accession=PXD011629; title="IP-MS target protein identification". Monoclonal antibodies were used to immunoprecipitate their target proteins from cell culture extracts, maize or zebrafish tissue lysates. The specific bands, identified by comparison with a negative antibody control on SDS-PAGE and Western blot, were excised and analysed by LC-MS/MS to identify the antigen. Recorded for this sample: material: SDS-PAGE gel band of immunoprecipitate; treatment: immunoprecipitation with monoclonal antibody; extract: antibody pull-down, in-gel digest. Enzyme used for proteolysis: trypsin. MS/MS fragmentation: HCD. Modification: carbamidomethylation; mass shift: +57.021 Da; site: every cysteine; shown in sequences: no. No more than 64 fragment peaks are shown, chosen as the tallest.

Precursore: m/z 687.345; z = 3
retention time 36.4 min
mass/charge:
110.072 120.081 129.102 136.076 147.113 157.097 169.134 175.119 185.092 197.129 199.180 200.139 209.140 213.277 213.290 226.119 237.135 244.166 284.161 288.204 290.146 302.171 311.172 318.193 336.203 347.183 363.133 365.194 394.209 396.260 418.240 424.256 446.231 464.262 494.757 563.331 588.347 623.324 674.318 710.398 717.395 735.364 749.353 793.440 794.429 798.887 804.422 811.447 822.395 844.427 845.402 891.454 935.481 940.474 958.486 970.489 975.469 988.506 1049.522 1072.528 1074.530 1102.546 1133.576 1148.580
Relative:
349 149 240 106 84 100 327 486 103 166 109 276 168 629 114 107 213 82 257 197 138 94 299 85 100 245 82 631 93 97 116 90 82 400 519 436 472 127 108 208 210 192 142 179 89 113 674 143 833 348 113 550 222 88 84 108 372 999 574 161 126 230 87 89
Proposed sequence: NLHVVFTM(ox)NPSSEGLKDR, almost certain, 99%
Bonds covered: 14 of 17
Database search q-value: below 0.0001
Measured neutral mass: 2059.013 Da
Order taken from the database: N1-H3, G14-L15
What each peak is:
- 110.072: imm H
- 120.081: imm F
- 157.097: internal PS-CO
- 175.119: y1
- 185.092: internal PS
- 200.139: a2
- 209.140: internal HV-CO
- 237.135: internal HV
- 290.146: y2
- 336.203: internal HVV
- 347.183: b3-H2O
- 363.133: internal TM(ox)N
- 365.194: b3
- 418.240: y3
- 446.231: y8 2+
- 464.262: b4
- 494.757: y9 2+
- 563.331: b5
- 588.347: y5
- 710.398: b6
- 717.395: y6
- 749.353: y13 2+
- 793.440: b7-H2O
- 798.887: y14 2+
- 804.422: y7
- 811.447: b7
- 891.454: y8
- 940.474: b8-H2O
- 958.486: b8
- 970.489: y9-H2O
- 988.506: y9
- 1072.528: b9
- 1102.546: y10